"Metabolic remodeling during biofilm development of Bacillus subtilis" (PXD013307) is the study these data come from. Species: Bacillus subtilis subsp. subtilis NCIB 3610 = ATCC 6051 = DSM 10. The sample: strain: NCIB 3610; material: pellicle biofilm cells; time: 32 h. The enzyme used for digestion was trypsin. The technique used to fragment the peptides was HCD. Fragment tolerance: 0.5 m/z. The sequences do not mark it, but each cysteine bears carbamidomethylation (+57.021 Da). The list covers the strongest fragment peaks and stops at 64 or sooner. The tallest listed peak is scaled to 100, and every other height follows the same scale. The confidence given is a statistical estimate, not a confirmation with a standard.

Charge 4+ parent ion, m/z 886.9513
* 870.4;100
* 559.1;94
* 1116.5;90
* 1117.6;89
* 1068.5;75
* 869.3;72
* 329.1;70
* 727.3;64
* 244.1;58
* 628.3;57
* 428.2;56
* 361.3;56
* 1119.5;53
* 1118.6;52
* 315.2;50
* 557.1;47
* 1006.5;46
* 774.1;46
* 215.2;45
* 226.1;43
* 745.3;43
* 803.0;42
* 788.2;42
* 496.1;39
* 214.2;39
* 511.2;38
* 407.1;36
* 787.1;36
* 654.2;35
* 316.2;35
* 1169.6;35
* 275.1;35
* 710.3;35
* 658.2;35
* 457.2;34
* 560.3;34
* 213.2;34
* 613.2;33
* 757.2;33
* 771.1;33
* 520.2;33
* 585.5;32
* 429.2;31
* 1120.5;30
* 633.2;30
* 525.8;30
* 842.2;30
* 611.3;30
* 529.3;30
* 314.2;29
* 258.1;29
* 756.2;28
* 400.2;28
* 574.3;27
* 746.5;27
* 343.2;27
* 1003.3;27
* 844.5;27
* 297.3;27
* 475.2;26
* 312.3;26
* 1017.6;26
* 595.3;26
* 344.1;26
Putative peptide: ENVPLIM(+15.99)FGVGASHLAGDWHDLPLDVVGLDWR
Confidence in the match: 90%
PTMs: oxidation on M7 | Chemical formula: C162H242N42O46S | Calculated mass: 3543.7609 Da | Error: +4.3 ppm | Share of listed intensity explained: 20% | Bonds covered: 9 of 31
Interpreted peaks:
- 244.1: b2
- 315.2: a3
- 343.2: b3
- 361.3: y2
- 745.3: y6
- 844.5: y7
- 1006.5: b19++
- 1017.6: b9
- 1068.5: y29+++
- 1116.5: b10
- 1169.6: y10